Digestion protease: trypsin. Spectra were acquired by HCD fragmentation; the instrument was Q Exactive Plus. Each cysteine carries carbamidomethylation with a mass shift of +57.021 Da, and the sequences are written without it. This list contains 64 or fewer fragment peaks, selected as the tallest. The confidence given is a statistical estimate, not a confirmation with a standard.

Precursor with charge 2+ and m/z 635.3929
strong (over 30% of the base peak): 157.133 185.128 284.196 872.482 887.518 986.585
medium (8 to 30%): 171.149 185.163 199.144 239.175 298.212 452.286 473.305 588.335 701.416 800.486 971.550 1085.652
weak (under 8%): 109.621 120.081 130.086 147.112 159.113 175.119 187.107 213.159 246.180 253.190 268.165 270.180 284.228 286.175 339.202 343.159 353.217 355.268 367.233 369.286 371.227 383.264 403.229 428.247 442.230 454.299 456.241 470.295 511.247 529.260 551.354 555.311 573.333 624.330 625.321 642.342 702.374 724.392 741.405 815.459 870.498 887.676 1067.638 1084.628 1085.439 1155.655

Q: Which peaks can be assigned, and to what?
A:
130.086	y1-NH3
147.112	y1
157.133	a2
159.113	VS-CO internal
171.149	VV-CO internal
185.128	b2
185.163	IV-CO internal
187.107	VS internal
199.144	VV internal
213.159	IV internal
246.180	y2
268.165	VVS-H2O internal
284.196	b3
286.175	VVS internal
343.159	IDN internal
355.268	a4
383.264	b4
442.230	VIDN internal
452.286	b5-H2O
456.241	IDNL internal
470.295	b5
473.305	y4
551.354	b6-H2O
588.335	y5
701.416	y6
800.486	y7
870.498	y8-NH3
887.518	y8
986.585	y9
1067.638	y10-H2O
1085.652	y10

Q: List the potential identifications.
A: AIVVSVIDNLVK, 0.99
Likely also present: IALVGLEAVIDR, charge 2, m/z 634.88; its peaks: y1 175.119, b3 298.212, y3 403.229, b5 454.299, y5 573.333, y6 702.374, y7 815.459, y8 872.482, y9 971.550, y10 1084.628